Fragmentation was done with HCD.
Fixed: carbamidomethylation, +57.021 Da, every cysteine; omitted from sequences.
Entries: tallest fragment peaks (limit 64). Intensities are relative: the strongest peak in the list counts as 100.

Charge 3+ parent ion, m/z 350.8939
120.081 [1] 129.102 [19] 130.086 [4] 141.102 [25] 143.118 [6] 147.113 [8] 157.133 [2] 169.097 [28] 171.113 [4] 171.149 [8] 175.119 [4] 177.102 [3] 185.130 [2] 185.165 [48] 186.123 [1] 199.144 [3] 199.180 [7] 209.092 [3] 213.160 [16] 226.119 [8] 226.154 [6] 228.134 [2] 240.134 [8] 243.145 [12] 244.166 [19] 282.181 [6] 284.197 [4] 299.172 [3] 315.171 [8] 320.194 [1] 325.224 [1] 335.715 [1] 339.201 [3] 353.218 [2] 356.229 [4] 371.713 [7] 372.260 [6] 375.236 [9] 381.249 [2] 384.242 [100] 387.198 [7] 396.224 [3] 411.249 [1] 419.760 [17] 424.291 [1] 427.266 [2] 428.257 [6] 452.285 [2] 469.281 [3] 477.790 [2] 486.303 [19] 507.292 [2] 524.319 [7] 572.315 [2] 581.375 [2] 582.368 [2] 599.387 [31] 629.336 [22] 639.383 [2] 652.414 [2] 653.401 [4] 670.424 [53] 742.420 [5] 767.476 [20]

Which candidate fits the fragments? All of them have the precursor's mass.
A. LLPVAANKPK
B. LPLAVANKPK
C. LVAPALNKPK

Option C.

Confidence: confident
Annotated peaks: 384.24: y7(2+); 670.42: y6; 185.17: a2; 599.39: y5; 169.10: AP internal; 141.10: AP-CO internal; 767.48: y7; 486.30: y4; 129.10: y1-H2O; 244.17: y2; 419.76: y8(2+); 213.16: b2; 243.15: NK internal; 240.13: APA internal; 147.11: y1; 524.32: PALNK internal; 143.12: VA-CO internal; 226.15: y2-H2O; 372.26: y3; 282.18: PAL internal; 171.11: VA internal; 653.40: y6-NH3; 130.09: y1-NH3; 284.20: b3; 356.23: LNK internal; 396.22: PALN internal; 299.17: ALN internal; 339.20: VAPA internal; 469.28: y4-NH3; 185.13: AL internal; 353.22: APAL internal; 157.13: AL-CO internal; 427.27: ALNK internal; 381.25: b4; 452.29: b5; 228.13: LN internal; 411.25: y8-NH3(2+); 335.72: y6(2+); 424.29: a5